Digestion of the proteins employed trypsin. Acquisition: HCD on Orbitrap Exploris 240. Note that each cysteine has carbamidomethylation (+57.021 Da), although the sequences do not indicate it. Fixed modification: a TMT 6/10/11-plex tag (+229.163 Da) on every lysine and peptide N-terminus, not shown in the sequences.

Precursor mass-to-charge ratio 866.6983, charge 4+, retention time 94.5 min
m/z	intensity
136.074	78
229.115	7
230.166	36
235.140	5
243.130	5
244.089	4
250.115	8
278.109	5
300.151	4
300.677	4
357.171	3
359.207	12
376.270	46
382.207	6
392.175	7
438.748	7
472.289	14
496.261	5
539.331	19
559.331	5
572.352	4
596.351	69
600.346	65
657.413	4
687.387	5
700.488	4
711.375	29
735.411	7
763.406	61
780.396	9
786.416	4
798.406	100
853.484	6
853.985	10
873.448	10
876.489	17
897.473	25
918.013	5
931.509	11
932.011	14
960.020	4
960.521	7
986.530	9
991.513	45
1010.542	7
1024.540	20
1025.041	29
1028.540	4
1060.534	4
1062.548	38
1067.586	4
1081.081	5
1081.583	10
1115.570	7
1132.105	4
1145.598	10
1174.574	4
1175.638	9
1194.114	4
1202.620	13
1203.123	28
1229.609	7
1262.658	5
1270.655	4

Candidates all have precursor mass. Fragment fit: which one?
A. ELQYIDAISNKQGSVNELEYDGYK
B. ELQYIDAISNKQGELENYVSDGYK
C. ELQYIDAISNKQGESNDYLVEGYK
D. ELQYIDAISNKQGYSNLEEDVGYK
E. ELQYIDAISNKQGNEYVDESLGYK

Best fit: B
Matched ions (b and y): 15 for A, 23 for B, 15 for C, 14 for D and 15 for E.

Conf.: 0.99
Annotated peaks: {"y1": 376.27, "y2": 539.33, "y3": 596.35, "y4": 711.38, "y5": 798.41, "y6": 897.47, "y7": 1060.53, "y8": 1174.57, "b1": 359.21, "b2": 472.29, "b3": 600.35, "b4": 763.41, "b5": 876.49, "b6": 991.51, "b7": 1062.55, "b8": 1175.64, "b9": 1262.66, "b12^2": 931.51, "b13^2": 960.02, "b14^2": 1024.54, "b15^2": 1081.08, "b16^2": 1145.60, "b17^2": 1202.62, "y5-18": 780.40, "b17-17^2": 1194.11, "a3": 572.35, "a4": 735.41, "internal ID": 229.12, "internal EL": 243.13, "internal EN": 244.09, "internal NY-28": 250.12, "internal NY": 278.11, "internal IDA": 300.15, "internal LEN": 357.17, "internal YID": 392.18, "internal SNK": 559.33, "internal SNKQ": 687.39, "imm(Y)": 136.07, "whole tag": 230.17, "b12^2+i": 932.01, "b13^2+i": 960.52, "b14^2+i": 1025.04, "b15^2+i": 1081.58, "b17^2+i": 1203.12}